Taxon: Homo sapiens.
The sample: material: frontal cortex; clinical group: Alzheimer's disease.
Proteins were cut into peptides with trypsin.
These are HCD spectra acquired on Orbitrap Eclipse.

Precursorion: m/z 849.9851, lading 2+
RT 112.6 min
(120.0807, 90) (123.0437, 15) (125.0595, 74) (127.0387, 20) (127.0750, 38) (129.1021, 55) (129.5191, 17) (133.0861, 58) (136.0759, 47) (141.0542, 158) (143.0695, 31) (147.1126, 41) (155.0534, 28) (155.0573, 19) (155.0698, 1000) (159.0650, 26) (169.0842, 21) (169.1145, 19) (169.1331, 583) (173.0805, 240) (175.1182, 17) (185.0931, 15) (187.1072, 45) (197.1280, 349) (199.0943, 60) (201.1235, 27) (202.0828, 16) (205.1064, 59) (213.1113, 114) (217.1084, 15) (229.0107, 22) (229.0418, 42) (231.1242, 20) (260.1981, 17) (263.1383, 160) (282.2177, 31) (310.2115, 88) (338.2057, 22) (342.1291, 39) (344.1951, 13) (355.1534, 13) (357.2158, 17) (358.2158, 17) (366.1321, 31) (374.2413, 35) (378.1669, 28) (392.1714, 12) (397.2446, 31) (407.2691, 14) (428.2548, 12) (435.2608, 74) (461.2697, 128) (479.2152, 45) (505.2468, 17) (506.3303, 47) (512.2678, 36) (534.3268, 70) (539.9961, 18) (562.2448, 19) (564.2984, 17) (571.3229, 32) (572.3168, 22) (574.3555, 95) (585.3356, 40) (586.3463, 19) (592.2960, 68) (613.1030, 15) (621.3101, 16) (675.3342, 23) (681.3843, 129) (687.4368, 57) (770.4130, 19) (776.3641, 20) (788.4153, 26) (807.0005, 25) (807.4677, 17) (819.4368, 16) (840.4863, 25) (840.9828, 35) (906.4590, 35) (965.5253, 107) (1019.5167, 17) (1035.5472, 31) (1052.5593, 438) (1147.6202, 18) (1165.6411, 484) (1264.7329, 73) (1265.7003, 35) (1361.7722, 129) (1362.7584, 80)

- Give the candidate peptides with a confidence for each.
  [-17.0265]-QLIPVISDYLLSNLK (99%)

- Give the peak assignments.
    129.10 y1-H2O
  136.08 immonium Y
  147.11 y1
  197.13 a2
  260.20 y2
  310.21 a3
  338.21 b3
  357.22 y3-NH3
  374.24 y3
  397.24 int(PVIS)
  435.26 b4
  461.27 y4
  479.22 int(ISDY)
  506.33 a5
  512.27 int(PVISD)
  534.33 b5
  574.36 y5
  675.33 int(PVISDY)
  681.38 y12(2+)
  687.44 y6
  840.98 prec-H2O(2+)
  965.53 y8
  1035.55 y9-NH3
  1052.56 y9
  1147.62 y10-H2O
  1165.64 y10
  1361.77 y12

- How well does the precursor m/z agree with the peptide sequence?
  The mass error is -2.8 ppm, as the calculated m/z is 849.9875.

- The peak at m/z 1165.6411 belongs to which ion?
  The ion observed at m/z 1165.6411 is y10. It represents the last 10 residues (ISDYLLSNLK), charge 1+.

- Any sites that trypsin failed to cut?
  Count: 0.

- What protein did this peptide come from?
  Huntingtin (HTT, P42858), residues 2801 to 2815.